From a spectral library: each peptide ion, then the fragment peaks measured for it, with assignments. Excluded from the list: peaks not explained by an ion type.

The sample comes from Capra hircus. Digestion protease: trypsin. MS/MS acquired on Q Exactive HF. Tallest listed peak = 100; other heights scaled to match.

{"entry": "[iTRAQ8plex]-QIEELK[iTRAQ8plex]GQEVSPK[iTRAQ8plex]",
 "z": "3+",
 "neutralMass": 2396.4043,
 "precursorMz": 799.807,
 "x": [101.071,102.055,274.687,305.209,405.272,432.265,433.267,451.314,518.354,546.352,548.366,617.390,635.398,675.400,734.467,740.949,767.951,776.442,804.435,832.471,863.504,882.009,889.529,916.517,917.523,925.525,1048.590],
 "i": [6,7,10,32,16,5,100,33,8,27,80,5,32,31,9,6,6,9,45,21,6,6,7,12,31,5,16],
 "ion": ["Q immonium","E immonium","y2(2+)","cleaved tag","a1","y5(2+)","b1","y1","a2","b2","y2","y3-H2O","y3","b3","y4","y8(2+)","b8(2+)","a4","b4","b9(2+)","y5","b10(2+)","a5","b11-H2O(2+)","b5","b11(2+)","y7"]}
Probability: 99%

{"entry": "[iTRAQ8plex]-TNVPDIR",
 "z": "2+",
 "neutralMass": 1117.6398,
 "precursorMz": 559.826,
 "x": [112.087,157.110,158.092,175.119,213.087,270.193,271.177,288.203,326.171,386.203,403.230,406.256,483.256,492.305,500.283,502.288,503.272,520.300,591.372,599.350,601.360,619.368,696.368,713.393,813.433,831.448],
 "i": [2,1,5,31,8,1,9,100,3,2,1,4,10,2,6,4,2,19,7,2,2,9,1,4,1,8],
 "ion": ["R-NH3 immonium","y1-H2O","y1-NH3","y1","internal PD","y2-H2O","y2-NH3","y2","internal PDI","y3-NH3","y3","b1","y4-NH3","a2","y4","b2-H2O","b2-NH3","b2","a3","y5","b3-H2O","b3","y6-NH3","y6","b5-H2O","b5"]}
Probability: 99%

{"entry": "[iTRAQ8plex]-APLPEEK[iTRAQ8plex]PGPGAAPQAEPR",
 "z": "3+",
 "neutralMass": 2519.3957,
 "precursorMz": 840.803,
 "x": [175.119,255.145,272.172,376.245,380.193,426.197,586.382,697.366,768.397,968.017,993.508,1050.533,1147.585],
 "i": [48,12,42,82,10,14,15,19,11,19,19,14,100],
 "ion": ["y1","y2-NH3","y2","b1","internal PGPGA","internal PQAE","b3","y6","y7","y16(2+)","y10","y11","y12"]}
Probability: 99%